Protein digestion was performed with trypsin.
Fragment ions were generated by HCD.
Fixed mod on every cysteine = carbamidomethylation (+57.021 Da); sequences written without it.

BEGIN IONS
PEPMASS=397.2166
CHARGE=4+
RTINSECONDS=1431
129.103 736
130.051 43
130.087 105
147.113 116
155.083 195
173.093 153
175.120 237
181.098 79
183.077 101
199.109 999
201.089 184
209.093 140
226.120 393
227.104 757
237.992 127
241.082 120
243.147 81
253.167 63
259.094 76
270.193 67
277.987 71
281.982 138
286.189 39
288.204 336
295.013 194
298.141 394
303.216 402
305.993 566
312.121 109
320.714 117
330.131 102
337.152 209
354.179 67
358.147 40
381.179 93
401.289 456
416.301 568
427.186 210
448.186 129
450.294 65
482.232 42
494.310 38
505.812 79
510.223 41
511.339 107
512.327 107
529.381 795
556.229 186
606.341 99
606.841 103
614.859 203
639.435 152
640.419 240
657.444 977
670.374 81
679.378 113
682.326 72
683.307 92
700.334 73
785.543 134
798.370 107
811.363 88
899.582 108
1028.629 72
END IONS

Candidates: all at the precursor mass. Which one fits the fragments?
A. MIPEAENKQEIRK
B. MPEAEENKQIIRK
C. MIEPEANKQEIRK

B
The counts of b and y ions that match are 3 for A, 12 for B and 4 for C.

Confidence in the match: secure
Explained peaks: y1-H2O (129.103), y1-NH3 (130.087), y1 (147.113), y2-NH3 (286.189), int. PEA (298.141), y2 (303.216), int. EAE-H2O (312.121), y5-NH3++ (320.714), int. EAE (330.131), b3 (358.147), y3 (416.301), int. PEAE (427.186), y7++ (450.294), y8-H2O++ (505.812), int. QIIR (511.339), y4 (529.381), int. PEAEE (556.229), y10-NH3++ (606.341), y10-NH3++ 13C (606.841), y10++ (614.859), y5-NH3 (640.419), y5 (657.444), y11-H2O++ (670.374), y11++ (679.378), y6 (785.543), y7 (899.582), y8 (1028.629)